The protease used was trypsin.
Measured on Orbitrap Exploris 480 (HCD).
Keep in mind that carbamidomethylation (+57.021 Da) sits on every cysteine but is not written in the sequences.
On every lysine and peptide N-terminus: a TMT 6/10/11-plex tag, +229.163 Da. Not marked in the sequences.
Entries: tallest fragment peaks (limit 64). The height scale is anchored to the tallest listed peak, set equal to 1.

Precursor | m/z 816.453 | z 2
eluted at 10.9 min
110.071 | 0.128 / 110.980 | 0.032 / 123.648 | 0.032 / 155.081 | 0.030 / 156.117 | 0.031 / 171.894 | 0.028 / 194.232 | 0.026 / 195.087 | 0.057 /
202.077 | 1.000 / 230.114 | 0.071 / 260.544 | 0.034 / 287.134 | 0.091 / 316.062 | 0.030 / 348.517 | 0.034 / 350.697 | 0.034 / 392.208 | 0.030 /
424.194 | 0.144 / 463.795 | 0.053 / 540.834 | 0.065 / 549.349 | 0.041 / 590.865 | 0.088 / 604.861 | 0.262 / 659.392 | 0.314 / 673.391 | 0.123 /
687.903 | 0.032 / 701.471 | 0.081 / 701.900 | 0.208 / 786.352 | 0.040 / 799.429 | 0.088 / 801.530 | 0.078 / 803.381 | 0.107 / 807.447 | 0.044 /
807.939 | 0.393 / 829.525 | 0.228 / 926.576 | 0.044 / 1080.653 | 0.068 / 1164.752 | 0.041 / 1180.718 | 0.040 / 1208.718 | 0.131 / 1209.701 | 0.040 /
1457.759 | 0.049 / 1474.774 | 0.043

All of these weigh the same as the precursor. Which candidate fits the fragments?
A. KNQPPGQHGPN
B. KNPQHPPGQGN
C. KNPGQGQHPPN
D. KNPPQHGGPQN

(A)

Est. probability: 0.99
Identified fragments: 110.071 -> Imm-H; 155.081 -> internal PG; 195.087 -> internal HG; 230.114 -> y2+; 287.134 -> y3+; 424.194 -> y4+; 540.834 -> b6++; 604.861 -> b7++; 673.391 -> b8++; 701.471 -> b2+; 701.900 -> b9++; 786.352 -> y8-NH3+; 801.530 -> a3+; 803.381 -> y8+; 807.447 -> precursor-H2O++; 807.939 -> precursor-NH3++; 829.525 -> b3+; 926.576 -> b4+; 1080.653 -> b6+; 1180.718 -> a7+; 1208.718 -> b7+